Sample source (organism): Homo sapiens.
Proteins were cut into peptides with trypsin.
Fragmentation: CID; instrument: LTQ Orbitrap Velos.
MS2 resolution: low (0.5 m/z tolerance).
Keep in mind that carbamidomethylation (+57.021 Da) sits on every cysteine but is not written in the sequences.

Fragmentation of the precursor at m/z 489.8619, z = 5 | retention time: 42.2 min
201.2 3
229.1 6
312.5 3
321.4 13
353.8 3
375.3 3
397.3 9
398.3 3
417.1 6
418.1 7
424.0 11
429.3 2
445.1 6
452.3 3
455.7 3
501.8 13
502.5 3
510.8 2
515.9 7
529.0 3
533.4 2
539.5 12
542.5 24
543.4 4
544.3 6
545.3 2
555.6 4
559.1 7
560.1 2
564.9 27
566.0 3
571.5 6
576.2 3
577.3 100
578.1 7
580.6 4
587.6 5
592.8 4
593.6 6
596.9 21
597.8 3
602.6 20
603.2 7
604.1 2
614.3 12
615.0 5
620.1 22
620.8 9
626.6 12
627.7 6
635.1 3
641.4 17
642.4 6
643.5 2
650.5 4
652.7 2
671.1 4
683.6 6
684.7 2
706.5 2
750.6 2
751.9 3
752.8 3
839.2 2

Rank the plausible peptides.
KHVAEAICKEQHLFLPFSYK - highly likely

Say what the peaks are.
b14³⁺ = 564.9, b15³⁺ = 602.6, y5 = 641.4, y5²⁺ = 321.4, y3 = 397.3, y4 = 544.3, y5 M+1 = 642.4, y3 M+1 = 398.3, y4 M+1 = 545.3

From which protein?
Apolipoprotein B-100 (APOB, P04114), residues 254 to 273.

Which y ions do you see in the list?
y3, y4 and y5.

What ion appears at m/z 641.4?
The peak at m/z 641.4 comes from y5, that is, the last 5 residues (PFSYK), charge 1+.

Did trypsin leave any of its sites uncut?
Count: 2. Location: after K1 and K9.